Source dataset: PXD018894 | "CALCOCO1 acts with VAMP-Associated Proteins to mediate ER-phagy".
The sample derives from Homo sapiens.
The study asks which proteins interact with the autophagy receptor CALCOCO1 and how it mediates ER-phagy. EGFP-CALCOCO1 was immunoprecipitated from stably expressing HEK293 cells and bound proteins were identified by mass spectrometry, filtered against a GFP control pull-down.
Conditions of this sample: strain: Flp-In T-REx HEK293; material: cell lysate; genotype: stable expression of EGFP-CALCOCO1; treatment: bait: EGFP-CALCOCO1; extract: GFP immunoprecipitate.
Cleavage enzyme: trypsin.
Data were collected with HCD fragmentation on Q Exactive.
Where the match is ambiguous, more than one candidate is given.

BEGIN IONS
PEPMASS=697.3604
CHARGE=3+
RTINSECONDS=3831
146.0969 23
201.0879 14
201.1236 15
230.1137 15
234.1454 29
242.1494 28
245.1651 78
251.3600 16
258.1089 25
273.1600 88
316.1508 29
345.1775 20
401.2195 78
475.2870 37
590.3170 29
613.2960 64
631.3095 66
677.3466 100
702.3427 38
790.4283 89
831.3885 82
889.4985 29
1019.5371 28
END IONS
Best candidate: [Delta:H(2)C(2)]-VFQTEAELQEVISDLQSK (good)
Modified residues: an acetaldehyde adduct on the N-terminus
Monoisotopic mass: 2089.0579 Da
Mass error: +0.7 ppm
Cleavages seen: 11 of 17
Protein match: DNA repair protein RAD50 (RAD50, Q92878)
Organism: Homo sapiens
Assigned peaks: y6 at 677.35; y7 at 790.43; b2 at 273.16; b7 at 831.39; a2 at 245.17; b3 at 401.22; b5 at 631.31; b5-H2O at 613.30; b6 at 702.34; y4 at 475.29; internal ISD at 316.15; y2 at 234.15; y8 at 889.50; y5 at 590.32; internal LQ at 242.15; internal QE at 258.11; y3-NH3 at 345.18; internal IS at 201.12; internal QT at 230.11; internal EA at 201.09